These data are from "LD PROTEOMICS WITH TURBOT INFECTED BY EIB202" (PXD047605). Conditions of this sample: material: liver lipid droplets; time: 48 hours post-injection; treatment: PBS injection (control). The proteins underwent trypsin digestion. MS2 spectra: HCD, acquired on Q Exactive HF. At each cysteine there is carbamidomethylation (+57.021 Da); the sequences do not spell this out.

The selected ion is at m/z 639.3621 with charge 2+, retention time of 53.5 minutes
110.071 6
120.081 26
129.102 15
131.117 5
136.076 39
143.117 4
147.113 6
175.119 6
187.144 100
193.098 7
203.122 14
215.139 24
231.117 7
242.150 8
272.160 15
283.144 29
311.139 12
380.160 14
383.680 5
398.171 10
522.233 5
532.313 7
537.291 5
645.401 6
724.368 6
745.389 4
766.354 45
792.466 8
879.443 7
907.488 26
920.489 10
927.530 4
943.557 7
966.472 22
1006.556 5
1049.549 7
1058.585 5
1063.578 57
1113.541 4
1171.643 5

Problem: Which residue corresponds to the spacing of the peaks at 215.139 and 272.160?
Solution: Gap of 57.021 observed, consistent with residue mass 57.021 for glycine (G).

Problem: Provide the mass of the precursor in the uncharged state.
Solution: The calculation (m/z − 1.00728) × 2 returns 1276.710 Da.

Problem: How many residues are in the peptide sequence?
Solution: 12 residues in total.

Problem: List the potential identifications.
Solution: TIGVDFINVATK, 0.99

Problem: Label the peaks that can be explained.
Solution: immonium F (120.081), y1-18 (129.102), y1 (147.113), a2 (187.144), b2 (215.139), b3 (272.160), y5 (532.313), y6 (645.401), y7 (792.466), y8 (907.488), y9 (1006.556), y10 (1063.578)
Probably mixed in: YFSLPFCAGSK, charge 2, m/z 638.80; its peaks: b2 (311.139), b3 (398.171), y5 (522.233), y7 (766.354), y8 (879.443), y9 (966.472), y10 (1113.541)